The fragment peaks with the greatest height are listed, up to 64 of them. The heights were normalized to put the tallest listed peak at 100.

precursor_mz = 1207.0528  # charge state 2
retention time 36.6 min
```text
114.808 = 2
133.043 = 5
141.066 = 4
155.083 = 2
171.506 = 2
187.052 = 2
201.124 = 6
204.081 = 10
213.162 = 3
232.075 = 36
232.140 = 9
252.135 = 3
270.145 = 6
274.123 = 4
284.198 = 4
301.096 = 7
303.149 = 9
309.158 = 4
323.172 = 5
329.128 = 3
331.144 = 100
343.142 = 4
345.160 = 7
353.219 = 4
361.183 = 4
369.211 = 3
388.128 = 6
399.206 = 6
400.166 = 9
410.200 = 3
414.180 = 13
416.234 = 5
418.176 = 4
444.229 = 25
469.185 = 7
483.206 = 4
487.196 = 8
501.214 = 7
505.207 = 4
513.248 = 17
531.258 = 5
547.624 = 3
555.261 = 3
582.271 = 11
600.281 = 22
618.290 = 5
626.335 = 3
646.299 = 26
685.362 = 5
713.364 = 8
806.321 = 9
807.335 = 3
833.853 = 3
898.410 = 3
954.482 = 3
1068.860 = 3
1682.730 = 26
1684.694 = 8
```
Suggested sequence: C(+57.02)AVISSIPAGTSSTFQC(+57.02)PGMEGR (prob. 90%)
Mods: carbamidomethylation on C1 and carbamidomethylation on C17
Molecular formula: C99H161N29O35S3
Error: +1.6 ppm
Source protein: Uncharacterized protein isoform X1 (LOC106581124, A0ABM3DIW4)
Position in protein: 275-297
Species: Salmo salar
Precursor neutral mass: 2412.091 Da
Order not fixed by the main ion series: C1-A2, P8-C17, P18-M20, G22-R23
Fragment assignments: [(133.043, "a(1)"), (155.083, "int PG"), (201.124, "int IS"), (204.081, "a(2)"), (213.162, "int VI"), (232.075, "b(2)"), (232.140, "y(2)"), (284.198, "int AVI"), (303.149, "a(3)"), (331.144, "b(3)"), (361.183, "y(3)"), (369.211, "int SIPA"), (416.234, "a(4)"), (444.229, "b(4)"), (513.248, "b(5)-18"), (531.258, "b(5)"), (600.281, "b(6)-18"), (618.290, "b(6)"), (646.299, "y(6)"), (713.364, "b(7)-18"), (898.410, "y(17)^2"), (1682.730, "y(16)")]

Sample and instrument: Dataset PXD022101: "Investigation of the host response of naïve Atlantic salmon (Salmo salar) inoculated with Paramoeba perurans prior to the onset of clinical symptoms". The sample was taken from Salmo salar. Conditions of this sample: material: blood serum. Enzymatic digestion was performed using trypsin. Acquisition: HCD on Q Exactive.